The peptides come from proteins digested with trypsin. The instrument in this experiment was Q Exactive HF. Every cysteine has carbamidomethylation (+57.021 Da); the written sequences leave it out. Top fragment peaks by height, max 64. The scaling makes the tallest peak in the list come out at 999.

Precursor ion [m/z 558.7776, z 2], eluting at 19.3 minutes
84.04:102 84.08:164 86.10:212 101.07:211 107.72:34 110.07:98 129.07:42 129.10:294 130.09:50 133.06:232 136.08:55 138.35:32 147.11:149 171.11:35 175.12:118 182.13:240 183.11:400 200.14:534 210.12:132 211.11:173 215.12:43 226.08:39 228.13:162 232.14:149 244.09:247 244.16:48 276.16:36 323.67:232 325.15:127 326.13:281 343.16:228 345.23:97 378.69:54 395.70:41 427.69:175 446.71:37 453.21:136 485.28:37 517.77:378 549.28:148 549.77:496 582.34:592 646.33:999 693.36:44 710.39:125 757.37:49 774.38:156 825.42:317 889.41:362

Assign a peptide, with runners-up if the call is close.
QVDQPGM[+15.9949]IGR
Confidence in the match: near certain, 99%

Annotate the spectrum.
y1 = 175.12, y2 = 232.14, y3 = 345.23, y5 = 549.28, y6 = 646.33, y6^2+ = 323.67, y7 = 774.38, y8 = 889.41, b2 = 228.13, b3 = 343.16, y2-NH3 = 215.12, y5-CH4SO = 485.28, y6-CH4SO = 582.34, y7-CH4SO = 710.39, y7-NH3 = 757.37, y8-CH4SO = 825.42, b2-H2O = 210.12, b2-NH3 = 211.11, b3-H2O = 325.15, b3-NH3 = 326.13, b4-H2O = 453.21, a1 = 101.07, a2 = 200.14, prec-H2O^2+ = 549.77, int. IG = 171.11, int. DQ = 244.09, imm. Q-NH3 = 84.04, imm. L/I = 86.10

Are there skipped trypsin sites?
No missed cleavages.

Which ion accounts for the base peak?
Ion y6 is the peak at m/z 646.33: the last 6 residues (PGMIGR), charge 1+.